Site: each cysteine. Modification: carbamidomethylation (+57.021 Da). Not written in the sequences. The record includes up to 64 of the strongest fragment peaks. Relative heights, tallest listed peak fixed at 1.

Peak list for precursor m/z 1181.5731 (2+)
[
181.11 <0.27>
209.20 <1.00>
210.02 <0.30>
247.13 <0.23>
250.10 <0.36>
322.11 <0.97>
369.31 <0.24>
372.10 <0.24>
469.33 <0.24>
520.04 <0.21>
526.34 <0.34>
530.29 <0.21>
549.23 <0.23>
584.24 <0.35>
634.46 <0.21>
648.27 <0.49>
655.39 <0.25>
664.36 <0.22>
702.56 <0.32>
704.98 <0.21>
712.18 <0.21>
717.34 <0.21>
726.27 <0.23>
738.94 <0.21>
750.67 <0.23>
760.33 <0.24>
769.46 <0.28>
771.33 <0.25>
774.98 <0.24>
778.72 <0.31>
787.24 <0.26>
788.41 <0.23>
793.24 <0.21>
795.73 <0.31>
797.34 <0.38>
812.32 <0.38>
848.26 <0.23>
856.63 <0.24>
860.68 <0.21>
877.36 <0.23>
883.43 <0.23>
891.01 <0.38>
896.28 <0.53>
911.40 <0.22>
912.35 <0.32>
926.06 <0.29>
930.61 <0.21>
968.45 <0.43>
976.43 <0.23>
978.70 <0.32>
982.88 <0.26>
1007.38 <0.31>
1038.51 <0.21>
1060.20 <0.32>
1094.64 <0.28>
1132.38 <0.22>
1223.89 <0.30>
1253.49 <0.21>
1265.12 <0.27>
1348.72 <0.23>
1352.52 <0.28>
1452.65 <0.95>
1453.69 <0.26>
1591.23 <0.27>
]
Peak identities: y8 = 968.45; y13 = 1452.65; b2 +AH = 209.20; b3 +L = 322.11; b4 +F = 469.33; b5 +D = 584.24; b7 +VN = 797.34; b9 +LP = 1007.38; y5-18 = 530.29; a2 = 181.11; a6 = 655.39; a7 = 769.46; y13 M+1 = 1453.69
Shortlist:
1. AHLFDVNLPDGNTYQESNTVK: fairly high
PTMs: none
Elemental formula: C103H156N28O36
Theoretical neutral mass: 2361.1237 Da
Mass error: +3.4 ppm
Explained intensity: 30%
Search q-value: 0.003
Protein: Nitrilase/cyanide hydratase and apolipoprotein N-acyltransferase (Tery_1632, Q115B6)
Species: Trichodesmium erythraeum
Neutral mass: 2361.132 Da
Stretches of unproven order: A1-H2, V6-N7, D10-T13, Y14-K21

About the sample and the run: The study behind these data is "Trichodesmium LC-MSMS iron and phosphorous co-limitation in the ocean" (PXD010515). The sample was taken from Trichodesmium erythraeum IMS101. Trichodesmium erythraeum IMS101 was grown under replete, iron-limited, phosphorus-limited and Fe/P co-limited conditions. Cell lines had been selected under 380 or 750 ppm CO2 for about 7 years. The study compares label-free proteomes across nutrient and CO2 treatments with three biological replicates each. Sample conditions: strain: IMS101. The sample was digested using trypsin. MS instrument: Orbitrap Fusion. Fragment m/z values are accurate only to about 0.5.